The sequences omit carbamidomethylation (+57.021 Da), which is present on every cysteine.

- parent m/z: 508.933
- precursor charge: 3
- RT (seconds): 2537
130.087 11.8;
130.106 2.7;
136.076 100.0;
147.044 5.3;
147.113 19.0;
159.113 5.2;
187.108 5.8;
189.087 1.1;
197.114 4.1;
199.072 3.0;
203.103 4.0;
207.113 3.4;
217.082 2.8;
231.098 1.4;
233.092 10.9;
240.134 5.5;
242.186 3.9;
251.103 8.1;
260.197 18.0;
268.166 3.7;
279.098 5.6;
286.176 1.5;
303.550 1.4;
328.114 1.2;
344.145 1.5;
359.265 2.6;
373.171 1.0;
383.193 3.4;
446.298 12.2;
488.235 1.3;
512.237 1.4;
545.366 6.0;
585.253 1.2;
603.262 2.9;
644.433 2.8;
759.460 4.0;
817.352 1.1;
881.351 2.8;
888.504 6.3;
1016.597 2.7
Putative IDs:
1. YDTEKEDVVSVLK | 99%
Modifications: none
Calculated monoisotopic mass: 1523.7719 Da
Explained intensity: 84%
Bond coverage: 10 of 12
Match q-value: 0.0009
Protein match: Matrix metallopeptidase 20 (MMP20, F7BFH0)
Organism: Equus caballus
Stretches of unproven order: Y1-D2, T3-E4
Ion assignments:
mz,ion
147.11,y1
260.20,y2
359.27,y3
446.30,y4
545.37,y5
644.43,y6
759.46,y7
888.50,y8
1016.60,y9
279.10,b2
881.35,b7
130.09,y1-NH3
242.19,y2-H2O
251.10,a2
159.11,internal VS-CO
187.11,internal VS
189.09,internal DT-CO
199.07,internal DT-H2O
203.10,internal TE-CO
217.08,internal DT
231.10,internal TE
268.17,internal VVS-H2O
286.18,internal VVS
344.15,internal EDV
373.17,internal KED
488.24,internal TEKE
136.08,imm Y

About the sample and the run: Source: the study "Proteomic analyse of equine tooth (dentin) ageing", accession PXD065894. The biological material was derived from Equus caballus. The proteins underwent trypsin digestion. The experiment used Q Exactive HF as its mass spectrometer.